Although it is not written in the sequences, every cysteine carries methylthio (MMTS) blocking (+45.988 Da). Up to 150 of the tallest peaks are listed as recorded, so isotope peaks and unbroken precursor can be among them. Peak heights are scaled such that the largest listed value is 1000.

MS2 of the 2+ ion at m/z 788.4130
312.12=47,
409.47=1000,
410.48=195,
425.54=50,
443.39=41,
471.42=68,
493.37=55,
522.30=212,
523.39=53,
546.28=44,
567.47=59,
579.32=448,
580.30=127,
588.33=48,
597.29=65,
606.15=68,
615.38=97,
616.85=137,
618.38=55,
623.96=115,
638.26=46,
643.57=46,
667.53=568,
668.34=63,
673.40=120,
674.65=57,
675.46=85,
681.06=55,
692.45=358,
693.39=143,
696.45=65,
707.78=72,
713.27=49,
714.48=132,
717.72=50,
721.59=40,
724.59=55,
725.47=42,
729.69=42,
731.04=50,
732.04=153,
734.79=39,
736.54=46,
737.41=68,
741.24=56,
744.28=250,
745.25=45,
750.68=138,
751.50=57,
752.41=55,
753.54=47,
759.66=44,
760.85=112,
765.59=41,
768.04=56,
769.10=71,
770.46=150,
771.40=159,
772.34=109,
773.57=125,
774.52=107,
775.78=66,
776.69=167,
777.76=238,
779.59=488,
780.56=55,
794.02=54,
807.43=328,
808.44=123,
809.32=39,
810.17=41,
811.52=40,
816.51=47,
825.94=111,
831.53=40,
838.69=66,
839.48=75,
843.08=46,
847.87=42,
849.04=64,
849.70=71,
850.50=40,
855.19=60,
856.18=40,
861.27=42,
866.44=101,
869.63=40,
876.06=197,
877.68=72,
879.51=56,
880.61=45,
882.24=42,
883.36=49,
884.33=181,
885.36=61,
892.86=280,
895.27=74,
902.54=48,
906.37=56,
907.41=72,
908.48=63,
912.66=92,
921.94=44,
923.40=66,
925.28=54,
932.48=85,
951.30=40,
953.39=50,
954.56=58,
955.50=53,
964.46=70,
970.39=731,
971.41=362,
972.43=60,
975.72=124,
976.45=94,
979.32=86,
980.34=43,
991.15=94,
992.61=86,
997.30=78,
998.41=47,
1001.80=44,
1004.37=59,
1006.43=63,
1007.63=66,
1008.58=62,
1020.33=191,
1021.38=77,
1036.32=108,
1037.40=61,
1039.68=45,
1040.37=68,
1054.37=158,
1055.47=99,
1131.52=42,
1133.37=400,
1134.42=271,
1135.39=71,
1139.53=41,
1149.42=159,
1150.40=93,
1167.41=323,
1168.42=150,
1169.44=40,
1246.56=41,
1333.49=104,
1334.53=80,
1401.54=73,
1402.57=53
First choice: IESLYYDLGLPHR, firm, 99%
Modified residues: none; Matched intensity: 51%; Bonds covered: 11 of 12; Protein: Isocitrate dehydrogenase [NADP] (BEMITA_LOCUS7222, A0A9P0F4Z7); Protein positions: 72-84; Observed mass: 1574.811 Da; Order not shown by the fragments: P11-H12
Assigned peaks: 409.47 = y3+ | 410.48 = y3+ isotope | 522.30 = y4+ | 523.39 = y4+ isotope | 579.32 = y5+ | 580.30 = y5+ isotope | 588.33 = b5-H2O+ | 606.15 = b5+ | 623.96 = y10++ | 667.53 = y11++ | 692.45 = y6+ | 693.39 = y6+ isotope | 732.04 = y12++ | 779.59 = precursor-H2O++ | 807.43 = y7+ | 808.44 = y7+ isotope | 866.44 = b7-H2O+ | 884.33 = b7+ | 885.36 = b7+ isotope | 970.39 = y8+ | 971.41 = y8+ isotope | 979.32 = b8-H2O+ | 980.34 = b8-H2O+ isotope | 997.30 = b8+ | 998.41 = b8+ isotope | 1036.32 = b9-H2O+ | 1037.40 = b9-H2O+ isotope | 1054.37 = b9+ | 1055.47 = b9+ isotope | 1133.37 = y9+ | 1134.42 = y9+ isotope | 1149.42 = b10-H2O+ | 1150.40 = b10-H2O+ isotope | 1167.41 = b10+ | 1168.42 = b10+ isotope | 1333.49 = y11+ | 1334.53 = y11+ isotope | 1401.54 = b12+ | 1402.57 = b12+ isotope

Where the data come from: Sample: Bemisia tabaci. Experimental condition: material: whole adult insects; medium: cotton seedlings. Digestion of the proteins employed trypsin. Instrument used: LTQ Orbitrap Velos. Low-resolution MS/MS; allow 0.5 m/z on fragment masses.